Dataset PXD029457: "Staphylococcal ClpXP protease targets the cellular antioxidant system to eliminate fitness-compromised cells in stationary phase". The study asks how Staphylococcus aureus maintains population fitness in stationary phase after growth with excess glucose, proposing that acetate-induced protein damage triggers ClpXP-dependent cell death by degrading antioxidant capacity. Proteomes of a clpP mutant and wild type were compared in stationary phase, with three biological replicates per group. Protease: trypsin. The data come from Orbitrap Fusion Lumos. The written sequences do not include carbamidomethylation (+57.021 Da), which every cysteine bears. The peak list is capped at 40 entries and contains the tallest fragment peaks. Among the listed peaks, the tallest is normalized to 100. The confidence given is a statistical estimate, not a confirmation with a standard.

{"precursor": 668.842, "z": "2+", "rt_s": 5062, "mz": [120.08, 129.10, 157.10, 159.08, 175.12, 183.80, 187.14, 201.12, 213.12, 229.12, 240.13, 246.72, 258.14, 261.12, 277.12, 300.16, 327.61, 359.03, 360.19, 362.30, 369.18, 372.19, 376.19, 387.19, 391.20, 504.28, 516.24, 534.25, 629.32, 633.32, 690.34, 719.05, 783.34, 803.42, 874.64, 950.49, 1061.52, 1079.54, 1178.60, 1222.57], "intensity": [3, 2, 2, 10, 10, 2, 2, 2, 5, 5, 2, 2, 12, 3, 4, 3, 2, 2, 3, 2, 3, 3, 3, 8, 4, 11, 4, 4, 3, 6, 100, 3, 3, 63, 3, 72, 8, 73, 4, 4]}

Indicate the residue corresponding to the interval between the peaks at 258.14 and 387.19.
Spacing 129.05 -> glutamate (E), residue mass 129.04.

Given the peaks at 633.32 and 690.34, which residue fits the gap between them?
The residue mass of glycine (G) is 57.02, which matches the gap of 57.02.

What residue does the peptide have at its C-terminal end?
It is arginine (R).

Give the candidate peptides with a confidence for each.
#1 TGVEFLGELTDR: 99%

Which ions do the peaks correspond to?
y6 at 690.34; y9 at 1079.54; y8 at 950.49; y7 at 803.42; b3 at 258.14; y4 at 504.28; y1 at 175.12; b2 at 159.08; y9-H2O at 1061.52; b4 at 387.19; y5 at 633.32; VE internal at 229.12; EF internal at 277.12; b5 at 534.25; b5-H2O at 516.24; y10 at 1178.60; y3 at 391.20; Imm-F at 120.08; b6-H2O at 629.32; b4-H2O at 369.18; VEF internal at 376.19; LGE internal at 300.16; GV internal at 157.10; VE-CO internal at 201.12; GV-CO internal at 129.10; b3-H2O at 240.13

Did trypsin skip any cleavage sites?
No missed sites.

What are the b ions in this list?
b2, b3, b4 and b5.

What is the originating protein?
Type II NADH:quinone oxidoreductase (SAV0941, Q99VE0), residues 169 to 180.

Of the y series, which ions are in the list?
y1, y3, y4, y5, y6, y7, y8, y9 and y10.